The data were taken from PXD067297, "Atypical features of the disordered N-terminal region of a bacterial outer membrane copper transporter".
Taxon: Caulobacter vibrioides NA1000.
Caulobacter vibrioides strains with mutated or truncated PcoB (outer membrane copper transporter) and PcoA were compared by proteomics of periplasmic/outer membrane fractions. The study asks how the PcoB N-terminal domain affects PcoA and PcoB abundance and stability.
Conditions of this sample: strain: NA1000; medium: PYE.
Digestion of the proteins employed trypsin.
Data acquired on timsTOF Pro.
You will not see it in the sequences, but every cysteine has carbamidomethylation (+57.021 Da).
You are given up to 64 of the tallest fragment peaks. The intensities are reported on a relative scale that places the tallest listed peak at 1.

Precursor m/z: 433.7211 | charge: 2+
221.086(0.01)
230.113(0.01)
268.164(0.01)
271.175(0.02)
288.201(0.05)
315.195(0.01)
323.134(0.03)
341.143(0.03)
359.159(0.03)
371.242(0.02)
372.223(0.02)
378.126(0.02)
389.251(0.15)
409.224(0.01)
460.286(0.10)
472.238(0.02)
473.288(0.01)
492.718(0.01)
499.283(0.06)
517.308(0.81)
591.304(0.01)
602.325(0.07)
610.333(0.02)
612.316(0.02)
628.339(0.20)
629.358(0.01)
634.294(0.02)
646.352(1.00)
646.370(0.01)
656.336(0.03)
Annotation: y2 = 288.20; y3 = 389.25; y4 = 460.29; y5 = 517.31; y6 = 646.35; y2-NH3 = 271.18; y3-H2O = 371.24; y3-NH3 = 372.22; y6-H2O = 628.34; internal GAT = 230.11
Potential peptides:
1. GYEGATIR [firm, 99%]
Theoretical neutral mass: 865.4294 Da
Precursor error: -2.0 ppm
Intensity explained: 85%
Bonds covered: 5 of 7
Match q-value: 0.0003
Protein: TetR family transcriptional regulator (CCNA_00769, A0A0H3C4K4)
Position in protein: 44-51
Organism: Caulobacter vibrioides
Neutral mass: 865.428 Da
Residues the ladder does not order: G1-Y2, I7-R8